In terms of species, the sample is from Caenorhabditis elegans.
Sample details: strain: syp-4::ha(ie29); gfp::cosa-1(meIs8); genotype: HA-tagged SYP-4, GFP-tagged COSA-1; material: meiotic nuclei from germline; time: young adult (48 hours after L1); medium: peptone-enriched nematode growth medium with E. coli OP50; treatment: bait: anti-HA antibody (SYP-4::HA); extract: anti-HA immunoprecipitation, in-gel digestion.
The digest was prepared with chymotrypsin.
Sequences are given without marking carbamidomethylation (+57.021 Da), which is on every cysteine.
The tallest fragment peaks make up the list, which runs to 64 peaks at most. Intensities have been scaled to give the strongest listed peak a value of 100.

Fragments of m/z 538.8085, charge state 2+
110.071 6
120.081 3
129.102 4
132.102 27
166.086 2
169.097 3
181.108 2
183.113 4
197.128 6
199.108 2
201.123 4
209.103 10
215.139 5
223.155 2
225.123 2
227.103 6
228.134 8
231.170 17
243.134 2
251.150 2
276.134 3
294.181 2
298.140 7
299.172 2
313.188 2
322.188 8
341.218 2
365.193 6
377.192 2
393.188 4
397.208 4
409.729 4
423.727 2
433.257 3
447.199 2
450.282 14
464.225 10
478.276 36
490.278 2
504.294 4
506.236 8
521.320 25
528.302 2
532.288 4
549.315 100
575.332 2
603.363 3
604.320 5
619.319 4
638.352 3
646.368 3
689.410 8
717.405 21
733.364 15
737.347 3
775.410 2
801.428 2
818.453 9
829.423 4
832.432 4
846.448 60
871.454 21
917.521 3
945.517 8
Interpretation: INLHAPAEVL [almost certain]
Elemental formula: C49H81N13O14
Share of listed intensity explained: 73%
Protein match: Small ribosomal subunit protein uS10 (rps-20, Q8WQA8)
Residues: 88-97
Species: Caenorhabditis elegans
Neutral mass: 1075.602 Da
Residues whose order the peaks leave open: I1-N2
Interpreted peaks:
- H immonium, 110.071
- y1+, 132.102
- int(AP), 169.097
- int(HA-CO), 181.108
- int(HA), 209.103
- int(LH-CO), 223.155
- b2+, 228.134
- y2+, 231.170
- int(LH), 251.150
- int(PAE), 298.140
- int(LHA), 322.188
- b3+, 341.218
- int(NLH), 365.193
- int(HAPA), 377.192
- int(PAEV), 397.208
- b8++, 423.727
- a4+, 450.282
- b4+, 478.276
- a5+, 521.320
- y5+, 528.302
- b5-NH3+, 532.288
- b5+, 549.315
- b6+, 646.368
- a7+, 689.410
- b7+, 717.405
- a8+, 818.453
- b8-NH3+, 829.423
- b8+, 846.448
- a9+, 917.521
- b9+, 945.517